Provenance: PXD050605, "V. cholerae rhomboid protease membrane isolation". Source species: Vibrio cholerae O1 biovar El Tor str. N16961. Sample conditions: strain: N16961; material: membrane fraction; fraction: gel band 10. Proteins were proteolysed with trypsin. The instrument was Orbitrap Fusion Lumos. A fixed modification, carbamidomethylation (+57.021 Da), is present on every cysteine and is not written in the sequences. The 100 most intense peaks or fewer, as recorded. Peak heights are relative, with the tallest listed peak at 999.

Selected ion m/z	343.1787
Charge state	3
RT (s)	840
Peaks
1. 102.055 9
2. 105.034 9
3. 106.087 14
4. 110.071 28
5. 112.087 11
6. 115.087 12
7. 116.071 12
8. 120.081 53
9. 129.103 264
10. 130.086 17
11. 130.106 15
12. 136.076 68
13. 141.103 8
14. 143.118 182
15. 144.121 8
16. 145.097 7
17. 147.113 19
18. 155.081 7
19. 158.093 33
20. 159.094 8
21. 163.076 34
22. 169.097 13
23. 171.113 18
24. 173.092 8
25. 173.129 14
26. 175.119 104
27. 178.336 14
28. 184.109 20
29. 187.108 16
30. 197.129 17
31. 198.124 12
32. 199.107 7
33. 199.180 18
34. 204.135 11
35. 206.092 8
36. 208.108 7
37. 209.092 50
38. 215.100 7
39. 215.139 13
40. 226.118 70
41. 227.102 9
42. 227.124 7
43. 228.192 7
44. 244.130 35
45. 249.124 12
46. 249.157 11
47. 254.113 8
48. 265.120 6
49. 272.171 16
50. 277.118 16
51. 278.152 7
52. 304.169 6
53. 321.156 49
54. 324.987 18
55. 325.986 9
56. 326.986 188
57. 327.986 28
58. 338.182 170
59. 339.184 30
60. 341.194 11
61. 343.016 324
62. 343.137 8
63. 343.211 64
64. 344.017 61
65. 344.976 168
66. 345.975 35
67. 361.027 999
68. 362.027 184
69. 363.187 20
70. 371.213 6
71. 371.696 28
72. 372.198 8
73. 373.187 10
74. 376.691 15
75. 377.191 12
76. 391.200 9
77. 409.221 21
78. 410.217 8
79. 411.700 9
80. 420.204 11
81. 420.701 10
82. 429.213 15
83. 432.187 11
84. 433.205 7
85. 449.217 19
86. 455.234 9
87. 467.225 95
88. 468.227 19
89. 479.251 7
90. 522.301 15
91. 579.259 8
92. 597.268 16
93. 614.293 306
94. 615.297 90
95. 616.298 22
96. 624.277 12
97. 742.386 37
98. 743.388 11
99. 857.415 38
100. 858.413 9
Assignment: AVDKFEYR
Certainty: 99%
Modified residues: none
Calculated monoisotopic mass: 1026.5134 Da
Matched intensity: 32%
Bonds covered: 6 of 7
Taxon: Vibrio cholerae
Marked peaks:
mz,ion
614.29,y(4)
143.12,a(2)
338.18,y(2)
175.12,y(1)
467.23,y(3)
615.30,y(4) 13C
136.08,Imm-Y
120.08,Imm-F
321.16,y(2)-NH3
857.42,y(6)
742.39,y(5)
158.09,y(1)-NH3
339.18,y(2) 13C
371.70,y(5)++
616.30,y(4) 13C2
363.19,y(5)-NH3++
468.23,y(3) 13C
449.22,y(3)-H2O
171.11,b(2)
597.27,y(4)-NH3
429.21,y(6)++
743.39,y(5) 13C
420.20,y(6)-H2O++
112.09,Imm-R-NH3
420.70,y(6)-H2O++ 13C
102.06,Imm-E
858.41,y(6) 13C
391.20,int(DKF)
144.12,a(2) 13C
372.20,y(5)++ 13C
199.11,b(4)-NH3++